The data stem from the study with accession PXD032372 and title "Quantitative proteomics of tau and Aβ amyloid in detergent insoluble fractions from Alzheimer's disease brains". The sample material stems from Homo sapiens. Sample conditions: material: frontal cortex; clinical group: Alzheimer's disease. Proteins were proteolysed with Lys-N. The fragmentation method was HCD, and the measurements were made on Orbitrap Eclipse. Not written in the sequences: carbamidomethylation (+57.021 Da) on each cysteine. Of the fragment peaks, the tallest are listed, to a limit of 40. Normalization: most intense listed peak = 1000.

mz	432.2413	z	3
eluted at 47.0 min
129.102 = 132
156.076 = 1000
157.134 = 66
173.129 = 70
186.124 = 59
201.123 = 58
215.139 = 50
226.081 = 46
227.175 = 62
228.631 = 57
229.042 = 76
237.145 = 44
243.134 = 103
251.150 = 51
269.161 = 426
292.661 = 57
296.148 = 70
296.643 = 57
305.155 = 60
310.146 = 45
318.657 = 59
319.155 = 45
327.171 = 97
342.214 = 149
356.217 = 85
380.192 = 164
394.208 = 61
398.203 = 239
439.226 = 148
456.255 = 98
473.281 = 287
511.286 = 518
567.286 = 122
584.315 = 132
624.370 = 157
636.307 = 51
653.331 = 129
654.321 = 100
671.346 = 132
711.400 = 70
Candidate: KNVNQSLLELH
Match confidence: secure, 99%
Lower-ranked matches: none close
Mass error: -1.6 ppm; Matched intensity: 79%; Cleavages seen: 8 of 10; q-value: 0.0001; Neutral mass: 1293.702 Da
Identified fragments: 156.076 -> y1 | 269.161 -> y2 | 398.203 -> y3 | 511.286 -> y4 | 624.370 -> y5 | 711.400 -> y6 | 342.214 -> b3 | 456.255 -> b4 | 228.631 -> b4++ | 584.315 -> b5 | 292.661 -> b5++ | 671.346 -> b6 | 251.150 -> y2-H2O | 380.192 -> y3-H2O | 439.226 -> b4-NH3 | 567.286 -> b5-NH3 | 653.331 -> b6-H2O | 654.321 -> b6-NH3 | 327.171 -> b6-H2O++ | 173.129 -> internal-SL-CO | 201.123 -> internal-SL | 215.139 -> internal-LE-CO | 227.175 -> internal-LL | 243.134 -> internal-LE | 356.217 -> internal-LLE